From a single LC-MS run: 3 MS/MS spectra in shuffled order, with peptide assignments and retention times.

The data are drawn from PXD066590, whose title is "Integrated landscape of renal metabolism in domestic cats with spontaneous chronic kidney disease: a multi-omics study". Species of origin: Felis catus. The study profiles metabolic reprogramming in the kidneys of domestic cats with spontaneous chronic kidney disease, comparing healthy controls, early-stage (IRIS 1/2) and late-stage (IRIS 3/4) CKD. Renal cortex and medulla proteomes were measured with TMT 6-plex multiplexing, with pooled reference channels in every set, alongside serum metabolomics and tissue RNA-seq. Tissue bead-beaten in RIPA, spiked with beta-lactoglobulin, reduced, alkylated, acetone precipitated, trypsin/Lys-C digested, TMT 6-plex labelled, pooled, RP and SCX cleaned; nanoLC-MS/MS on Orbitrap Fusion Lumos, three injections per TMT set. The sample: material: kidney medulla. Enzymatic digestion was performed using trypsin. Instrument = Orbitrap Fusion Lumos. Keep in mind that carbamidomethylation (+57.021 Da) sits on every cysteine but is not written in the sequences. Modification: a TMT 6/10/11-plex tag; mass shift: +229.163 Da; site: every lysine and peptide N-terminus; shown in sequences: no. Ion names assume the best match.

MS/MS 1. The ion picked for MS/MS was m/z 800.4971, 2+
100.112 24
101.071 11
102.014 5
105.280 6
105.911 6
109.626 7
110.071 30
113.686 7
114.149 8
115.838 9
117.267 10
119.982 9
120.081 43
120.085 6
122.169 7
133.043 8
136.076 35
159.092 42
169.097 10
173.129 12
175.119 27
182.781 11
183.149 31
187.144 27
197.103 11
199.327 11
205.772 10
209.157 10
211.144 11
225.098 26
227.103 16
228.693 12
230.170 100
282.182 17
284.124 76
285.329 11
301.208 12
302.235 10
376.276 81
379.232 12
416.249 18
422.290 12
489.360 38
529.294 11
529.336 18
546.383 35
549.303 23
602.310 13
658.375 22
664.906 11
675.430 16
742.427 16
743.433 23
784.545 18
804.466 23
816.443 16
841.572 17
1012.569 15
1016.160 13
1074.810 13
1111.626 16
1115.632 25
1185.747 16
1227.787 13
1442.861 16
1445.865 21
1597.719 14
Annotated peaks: y1 +K = 376.276, y2 +L = 489.360, y5 +PVV = 784.545, y6 +G = 841.572, b1 +W = 416.249, b2 +I = 529.336, b3 +E = 658.375, b5 +TG = 816.443, b7 +PV = 1012.569, b8 +V = 1111.626, W immonium = 159.092, tag ion = 230.170
Best candidate: WIETGPVVLK - 0.99
Retention time: 130.5 min

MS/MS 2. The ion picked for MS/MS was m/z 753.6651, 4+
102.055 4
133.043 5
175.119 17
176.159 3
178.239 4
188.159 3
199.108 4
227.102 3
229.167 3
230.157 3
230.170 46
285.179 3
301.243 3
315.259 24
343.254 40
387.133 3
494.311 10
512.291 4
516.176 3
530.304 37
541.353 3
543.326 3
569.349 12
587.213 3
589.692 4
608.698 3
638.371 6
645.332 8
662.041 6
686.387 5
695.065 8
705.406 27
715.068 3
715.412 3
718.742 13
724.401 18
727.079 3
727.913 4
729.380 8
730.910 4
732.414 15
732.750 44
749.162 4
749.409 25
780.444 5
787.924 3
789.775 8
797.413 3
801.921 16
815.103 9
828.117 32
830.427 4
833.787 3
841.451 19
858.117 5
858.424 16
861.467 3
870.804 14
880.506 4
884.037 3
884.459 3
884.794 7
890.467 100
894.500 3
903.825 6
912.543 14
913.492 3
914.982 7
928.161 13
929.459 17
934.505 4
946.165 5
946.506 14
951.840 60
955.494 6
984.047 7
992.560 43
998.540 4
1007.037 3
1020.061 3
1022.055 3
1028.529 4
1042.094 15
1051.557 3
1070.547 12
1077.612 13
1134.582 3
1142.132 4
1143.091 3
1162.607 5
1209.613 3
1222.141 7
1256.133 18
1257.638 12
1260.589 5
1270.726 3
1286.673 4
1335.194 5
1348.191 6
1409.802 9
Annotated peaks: y1 +R = 175.119, y4 +QVQ = 530.304, y5 +D = 645.332, y7 +PV = 841.451, y8 +N = 955.494, y10 +PK = 1409.802, y10^2 = 705.406, y11^2 +K = 884.037, y11^3 = 589.692, y12^2 +G = 912.543, y12^3 = 608.698, y13^2 +C = 992.560, y13^3 = 662.041, y14^2 +V = 1042.094, y14^3 = 695.065, y15^2 +A = 1077.612, y15^3 = 718.742, y16^2 +E = 1142.132, y17^2 +C = 1222.141, y17^3 = 815.103, y18^2 +E = 1286.673, y18^3 = 858.117, y19^2 +P = 1335.194, y19^3 = 890.467, b1 +L = 343.254, b3 +PE = 569.349, b4 +C = 729.380, b5 +E = 858.424, b6 +A = 929.459, b7 +V = 1028.529, b10^2 +CGK = 801.921, b12^3 +PK = 686.387, b13^3 +N = 724.401, b15^3 +PV = 789.775, b16^3 +D = 828.117, b17^3 +Q = 870.804, b18^3 +V = 903.825, b19^3 +Q = 946.506, y4-H2O = 512.291, y13-NH3^2 = 984.047, a1 = 315.259, a3 = 541.353, a5 = 830.427, p-H2O^4 = 749.162, p-NH3^4 = 749.409, internal PE-CO = 199.108, internal PE = 227.102, internal PEC = 387.133, internal PECE = 516.176, internal PECEA = 587.213, internal PKNPVD = 880.506, E immonium = 102.055, C(cam) immonium = 133.043, tag ion = 230.170
Best candidate: LPECEAVCGKPKNPVDQVQR - 0.99
Retention time: 52.1 min

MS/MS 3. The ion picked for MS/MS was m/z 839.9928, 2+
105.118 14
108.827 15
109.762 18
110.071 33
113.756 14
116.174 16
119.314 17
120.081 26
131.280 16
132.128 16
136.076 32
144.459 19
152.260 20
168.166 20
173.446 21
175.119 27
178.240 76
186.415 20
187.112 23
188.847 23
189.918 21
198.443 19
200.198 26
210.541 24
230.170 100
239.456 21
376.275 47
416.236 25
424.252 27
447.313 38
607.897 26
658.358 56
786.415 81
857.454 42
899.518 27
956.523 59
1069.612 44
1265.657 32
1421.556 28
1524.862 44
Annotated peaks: y1 +K = 376.275, y2 +A = 447.313, b2 +EG = 416.236, b4 +LE = 658.358, b5 +Q = 786.415, b6 +A = 857.454, b7 +V = 956.523, b8 +L = 1069.612, Y immonium = 136.076, tag ion = 230.170
Best candidate: EGLEQAVLYAK - 0.99
Retention time: 113.0 min